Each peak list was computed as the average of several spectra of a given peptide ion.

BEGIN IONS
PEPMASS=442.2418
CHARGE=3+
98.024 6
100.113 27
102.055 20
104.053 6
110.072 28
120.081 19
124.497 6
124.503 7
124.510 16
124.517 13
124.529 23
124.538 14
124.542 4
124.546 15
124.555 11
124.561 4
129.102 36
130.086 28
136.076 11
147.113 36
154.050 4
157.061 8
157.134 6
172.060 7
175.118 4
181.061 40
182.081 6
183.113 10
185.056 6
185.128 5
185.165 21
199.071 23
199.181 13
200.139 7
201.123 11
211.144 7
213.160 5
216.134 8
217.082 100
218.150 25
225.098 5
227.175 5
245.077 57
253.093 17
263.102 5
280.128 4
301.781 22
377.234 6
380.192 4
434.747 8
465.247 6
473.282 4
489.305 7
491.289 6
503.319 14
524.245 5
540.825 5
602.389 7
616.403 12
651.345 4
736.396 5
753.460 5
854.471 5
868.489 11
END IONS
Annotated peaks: 147.113 (y1 +K); 218.150 (y2 +A); 503.319 (y5 +GTI[+14.0157]); 616.403 (y6 +L); 753.460 (y7 +H); 377.234 (y7++); 868.489 (y8 +D); 434.747 (y8++); 491.289 (y9++ +I); 540.825 (y10++ +V); 245.077 (b2 +DE); 129.102 (y1-H2O); 130.086 (y1-NH3); 200.139 (y2-H2O); 201.123 (y2-NH3); 217.082 (a2); 185.165 (VI-CO internal); 213.160 (VI internal); 225.098 (DH-CO internal); 253.093 (DH internal); 465.247 (VIDH internal); 102.055 (immonium E); 110.072 (immonium H)
Ranked matches: {"DEVIDHLGTI[+14.0157]AK": "firm"}
Formula: C58H97N15O20; Intensity explained: 54%; Backbone bonds with an ion: 8 of 11; Organism: Escherichia coli; Residues the ladder does not order: D1-E2, G8-I10

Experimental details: The sample analysed here came from Escherichia coli. Fragmented by HCD.